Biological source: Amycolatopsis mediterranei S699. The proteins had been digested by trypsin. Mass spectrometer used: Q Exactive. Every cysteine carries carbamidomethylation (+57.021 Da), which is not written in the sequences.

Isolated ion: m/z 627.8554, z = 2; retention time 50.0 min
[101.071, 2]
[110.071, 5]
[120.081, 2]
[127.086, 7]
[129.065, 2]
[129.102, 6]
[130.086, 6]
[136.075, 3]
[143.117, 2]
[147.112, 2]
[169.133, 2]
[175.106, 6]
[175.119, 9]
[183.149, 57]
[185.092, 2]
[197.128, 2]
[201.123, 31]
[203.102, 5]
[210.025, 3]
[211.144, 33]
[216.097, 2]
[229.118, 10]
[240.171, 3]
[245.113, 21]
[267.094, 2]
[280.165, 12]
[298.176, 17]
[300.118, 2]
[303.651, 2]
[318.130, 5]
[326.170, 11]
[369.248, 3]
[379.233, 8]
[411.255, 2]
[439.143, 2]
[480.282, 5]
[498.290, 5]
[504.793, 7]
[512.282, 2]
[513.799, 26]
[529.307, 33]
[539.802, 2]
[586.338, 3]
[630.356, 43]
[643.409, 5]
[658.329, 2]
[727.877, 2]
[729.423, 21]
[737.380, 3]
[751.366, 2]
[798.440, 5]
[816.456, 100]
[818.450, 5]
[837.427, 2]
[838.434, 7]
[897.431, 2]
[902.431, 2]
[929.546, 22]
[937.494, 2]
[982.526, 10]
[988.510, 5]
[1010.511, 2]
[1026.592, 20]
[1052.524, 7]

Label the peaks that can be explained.
175.119 = y(1) +R, 529.307 = y(5), 630.356 = y(6) +T, 729.423 = y(7) +V, 816.456 = y(8) +S, 929.546 = y(9) +L, 1026.592 = y(10) +P, 513.799 = y(10) 2+, 229.118 = b(2) +DL, 326.170 = b(3) +P, 512.282 = y(5)-NH3, 798.440 = y(8)-H2O, 504.793 = y(10)-H2O 2+, 201.123 = a(2), 298.176 = a(3), 183.149 = int. LP-CO, 211.144 = int. LP, 498.290 = int. PLSVT

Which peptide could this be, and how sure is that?
DLPLSVTPTGVR
Assignment confidence: 99%